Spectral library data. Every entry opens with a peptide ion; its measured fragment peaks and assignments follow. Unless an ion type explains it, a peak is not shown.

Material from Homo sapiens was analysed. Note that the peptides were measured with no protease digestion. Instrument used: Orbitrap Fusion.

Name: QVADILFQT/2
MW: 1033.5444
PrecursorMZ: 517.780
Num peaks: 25
84.044 20 imm. Q-NH3
86.096 84 imm. L/I
101.071 29 a1
120.065 22 y1
120.081 100 imm. F
199.180 22 int(IL-CO)
200.139 14 a2
227.176 23 int(IL)
230.113 24 y2-H2O
231.097 15 y2-NH3
248.124 19 y2
276.134 27 int(FQ)
300.155 9 int(ADI)
377.182 10 y3-H2O
396.188 23 b4-H2O
397.172 14 b4-NH3
414.199 16 b4
510.257 13 b5-NH3
527.283 20 b5
622.357 19 b6-H2O
623.345 10 b6-NH3
640.367 67 b6
769.427 11 b7-H2O
787.435 70 b7
915.494 32 b8
Posterior probability: 0.99